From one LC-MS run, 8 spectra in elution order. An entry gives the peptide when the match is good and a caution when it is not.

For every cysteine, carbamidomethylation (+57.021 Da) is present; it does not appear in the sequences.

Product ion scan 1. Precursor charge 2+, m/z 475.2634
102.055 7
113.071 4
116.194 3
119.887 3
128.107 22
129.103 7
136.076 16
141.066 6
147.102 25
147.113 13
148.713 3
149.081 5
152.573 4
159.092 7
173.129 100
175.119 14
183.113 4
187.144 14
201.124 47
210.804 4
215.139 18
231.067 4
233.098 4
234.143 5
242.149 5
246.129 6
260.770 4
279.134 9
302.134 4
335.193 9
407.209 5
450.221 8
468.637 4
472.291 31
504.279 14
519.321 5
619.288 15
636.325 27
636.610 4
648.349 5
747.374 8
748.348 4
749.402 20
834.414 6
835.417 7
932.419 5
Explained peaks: 129.103 is y1-H2O | 147.113 is y1 | 173.129 is a2 | 183.113 is b2-H2O | 187.144 is internal TI-CO | 201.124 is b2 | 215.139 is internal TI | 234.143 is y2 | 302.134 is internal SVD | 335.193 is y3 | 450.221 is y4 | 619.288 is y6-NH3 | 636.325 is y6 | 749.402 is y7
Best candidate: VTISVDTSK 90%
Molecular formula: C40H72N10O16
Backbone bonds with an ion: 6 of 8

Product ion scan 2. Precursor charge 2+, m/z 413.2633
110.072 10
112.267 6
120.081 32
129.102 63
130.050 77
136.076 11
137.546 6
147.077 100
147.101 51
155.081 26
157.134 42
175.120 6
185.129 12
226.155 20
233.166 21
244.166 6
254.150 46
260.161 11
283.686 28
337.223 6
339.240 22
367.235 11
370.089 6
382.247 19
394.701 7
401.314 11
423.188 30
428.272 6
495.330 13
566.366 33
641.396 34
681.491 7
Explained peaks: none
Best candidate: not identified

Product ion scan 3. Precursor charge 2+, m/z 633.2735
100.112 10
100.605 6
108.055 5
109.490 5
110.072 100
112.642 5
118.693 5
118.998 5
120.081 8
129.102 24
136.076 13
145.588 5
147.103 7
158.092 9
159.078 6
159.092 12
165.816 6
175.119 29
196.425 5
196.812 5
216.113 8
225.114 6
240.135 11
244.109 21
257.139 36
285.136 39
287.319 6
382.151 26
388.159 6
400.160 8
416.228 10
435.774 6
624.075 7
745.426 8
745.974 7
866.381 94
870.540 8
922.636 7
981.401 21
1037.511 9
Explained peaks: 110.072 is H immonium | 120.081 is F immonium | 158.092 is y1-NH3 | 175.119 is y1 | 257.139 is a2 | 285.136 is b2 | 382.151 is b3-H2O | 400.160 is b3 | 866.381 is y7 | 981.401 is y8
Best candidate: HFDPEACSFR 45%

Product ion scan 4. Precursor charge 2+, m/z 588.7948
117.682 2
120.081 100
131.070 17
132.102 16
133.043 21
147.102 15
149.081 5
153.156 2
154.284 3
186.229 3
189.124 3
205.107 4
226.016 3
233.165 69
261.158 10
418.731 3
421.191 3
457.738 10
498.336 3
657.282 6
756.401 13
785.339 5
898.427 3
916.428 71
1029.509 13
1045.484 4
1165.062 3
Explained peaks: 120.081 is F immonium | 132.102 is y1 | 133.043 is C(cam) immonium | 233.165 is a2 | 261.158 is b2 | 421.191 is b3 | 756.401 is y7 | 898.427 is y8-H2O | 916.428 is y8 | 1029.509 is y9 | 1045.484 is b9
Best candidate: FLCQRPDGAL 75%

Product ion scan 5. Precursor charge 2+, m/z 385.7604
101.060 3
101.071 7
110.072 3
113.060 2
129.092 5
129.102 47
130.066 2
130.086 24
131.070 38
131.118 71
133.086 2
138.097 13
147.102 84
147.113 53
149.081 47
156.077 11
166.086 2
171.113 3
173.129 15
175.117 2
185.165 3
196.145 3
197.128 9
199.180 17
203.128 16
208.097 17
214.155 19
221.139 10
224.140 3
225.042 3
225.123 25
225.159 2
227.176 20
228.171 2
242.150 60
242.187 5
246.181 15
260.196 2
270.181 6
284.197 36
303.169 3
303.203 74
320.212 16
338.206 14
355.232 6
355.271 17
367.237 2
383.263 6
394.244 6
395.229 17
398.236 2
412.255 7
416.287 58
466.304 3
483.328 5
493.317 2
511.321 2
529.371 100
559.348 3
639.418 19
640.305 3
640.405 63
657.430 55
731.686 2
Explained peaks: 101.071 is Q immonium | 129.102 is y1-H2O | 130.086 is y1-NH3 | 147.113 is y1 | 171.113 is internal LG | 199.180 is internal IL-CO | 214.155 is a2 | 224.140 is b2-H2O | 225.123 is b2-NH3 | 227.176 is internal IL | 228.171 is y2-H2O | 242.150 is b2 | 246.181 is y2 | 270.181 is internal LGV | 284.197 is internal ILG | 303.203 is y3 | 338.206 is b3-NH3 | 355.232 is b3 | 383.263 is internal ILGV | 412.255 is internal QILG | 416.287 is y4 | 529.371 is y5 | 640.405 is y6-NH3 | 657.430 is y6
Best candidate: IQILGVK 99%
Molecular formula: C36H67N9O9
Backbone bonds with an ion: 6 of 6
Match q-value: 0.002

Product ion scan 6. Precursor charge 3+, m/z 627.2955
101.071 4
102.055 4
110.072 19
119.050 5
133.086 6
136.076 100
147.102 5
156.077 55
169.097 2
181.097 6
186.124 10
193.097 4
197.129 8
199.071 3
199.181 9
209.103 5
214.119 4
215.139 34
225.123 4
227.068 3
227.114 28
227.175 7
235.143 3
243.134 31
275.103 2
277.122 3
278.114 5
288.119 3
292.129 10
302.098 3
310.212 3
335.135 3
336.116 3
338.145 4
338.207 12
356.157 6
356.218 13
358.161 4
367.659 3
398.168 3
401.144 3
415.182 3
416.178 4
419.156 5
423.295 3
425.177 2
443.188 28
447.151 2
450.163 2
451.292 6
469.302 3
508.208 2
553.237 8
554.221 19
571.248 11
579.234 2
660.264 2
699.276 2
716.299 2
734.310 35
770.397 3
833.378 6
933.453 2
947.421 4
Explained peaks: 101.071 is Q immonium | 102.055 is a1 | 110.072 is H immonium | 136.076 is Y immonium | 156.077 is y1 | 186.124 is internal NV-CO | 199.181 is internal LL-CO | 209.103 is y2-H2O | 214.119 is internal NV | 215.139 is a2 | 225.123 is b2-H2O | 227.114 is y2 | 227.175 is internal LL | 243.134 is b2 | 277.122 is y5-H2O++ | 278.114 is internal YN | 288.119 is internal SEA | 292.129 is internal YQ | 302.098 is internal EDG | 335.135 is internal GYN | 336.116 is internal DGY | 338.145 is y3-H2O | 338.207 is b3-H2O | 356.157 is y3 | 356.218 is b3 | 358.161 is internal LED | 367.659 is y6++ | 415.182 is internal LEDG | 416.178 is internal QSEA | 425.177 is y4-H2O | 443.188 is y4 | 450.163 is internal DGYN | 451.292 is b4-H2O | 469.302 is b4 | 553.237 is y5-H2O | 554.221 is y5-NH3 | 571.248 is y5 | 716.299 is y6-H2O | 734.310 is y6 | 770.397 is b7 | 833.378 is y7 | 933.453 is b8 | 947.421 is y8
Best candidate: ELLLEDGYNVYQSEAH 99%
Molecular formula: C83H122N20O30
Backbone bonds with an ion: 12 of 15
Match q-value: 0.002

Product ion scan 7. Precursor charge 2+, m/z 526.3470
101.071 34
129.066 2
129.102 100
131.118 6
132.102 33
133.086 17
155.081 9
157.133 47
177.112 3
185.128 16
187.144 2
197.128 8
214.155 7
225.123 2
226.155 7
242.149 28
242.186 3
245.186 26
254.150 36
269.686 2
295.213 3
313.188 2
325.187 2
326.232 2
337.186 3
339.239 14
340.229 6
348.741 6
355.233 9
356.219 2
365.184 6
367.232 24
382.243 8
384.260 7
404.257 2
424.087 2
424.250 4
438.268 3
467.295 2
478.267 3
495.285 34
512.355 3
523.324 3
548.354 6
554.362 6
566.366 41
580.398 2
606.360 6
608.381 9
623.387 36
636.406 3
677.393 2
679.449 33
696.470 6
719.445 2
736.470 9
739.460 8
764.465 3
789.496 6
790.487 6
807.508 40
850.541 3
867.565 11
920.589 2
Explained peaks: 101.071 is Q immonium | 132.102 is y1 | 157.133 is a2 | 185.128 is b2 | 245.186 is y2 | 254.150 is internal PGV | 295.213 is b3-H2O | 339.239 is internal LKP | 340.229 is b7++ | 355.233 is y3-H2O | 356.219 is y3-NH3 | 367.232 is internal PGVI | 382.243 is internal KPGV | 404.257 is b8++ | 467.295 is b5 | 548.354 is b6-H2O | 566.366 is b6 | 679.449 is b7 | 789.496 is b8-H2O | 790.487 is b8-NH3 | 807.508 is b8 | 850.541 is y8-NH3 | 867.565 is y8 | 920.589 is b9
Best candidate: ALKPGVIQIL 99%
Molecular formula: C50H90N12O12
Backbone bonds with an ion: 6 of 9
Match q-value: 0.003

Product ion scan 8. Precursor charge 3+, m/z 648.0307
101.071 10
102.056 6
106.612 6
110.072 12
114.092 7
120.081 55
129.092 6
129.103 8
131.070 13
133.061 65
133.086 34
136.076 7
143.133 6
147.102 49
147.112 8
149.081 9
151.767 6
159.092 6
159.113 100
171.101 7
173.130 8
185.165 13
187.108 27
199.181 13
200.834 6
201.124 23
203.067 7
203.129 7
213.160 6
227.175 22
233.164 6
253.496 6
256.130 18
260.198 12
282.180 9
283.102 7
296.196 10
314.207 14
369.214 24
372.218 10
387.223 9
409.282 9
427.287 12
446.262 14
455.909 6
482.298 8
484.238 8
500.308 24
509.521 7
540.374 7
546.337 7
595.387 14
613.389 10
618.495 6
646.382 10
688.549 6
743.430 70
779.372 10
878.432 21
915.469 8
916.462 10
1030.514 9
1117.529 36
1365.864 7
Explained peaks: 102.056 is E immonium | 129.103 is y1-H2O | 147.112 is y1 | 159.113 is a2 | 173.130 is internal SL-CO | 185.165 is internal LV-CO | 187.108 is b2 | 199.181 is internal LI-CO | 201.124 is internal SL | 203.067 is internal SD | 213.160 is internal LV | 227.175 is internal LI | 256.130 is b3-H2O | 260.198 is y2 | 296.196 is internal SLI-H2O | 314.207 is internal SLI | 369.214 is b4-H2O | 372.218 is y7++ | 387.223 is b4 | 446.262 is y4 | 482.298 is b5-H2O | 484.238 is internal PTVGE | 500.308 is b5 | 595.387 is b6-H2O | 613.389 is b6 | 646.382 is y6 | 743.430 is y7 | 915.469 is y9 | 1030.514 is y10 | 1117.529 is y11
Best candidate: SVSLIILVSDGDPTVGELK 99%
Molecular formula: C86H148N20O30
Backbone bonds with an ion: 12 of 18
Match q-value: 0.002

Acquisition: The sample was digested using trypsin. The instrument in this experiment was Q Exactive HF.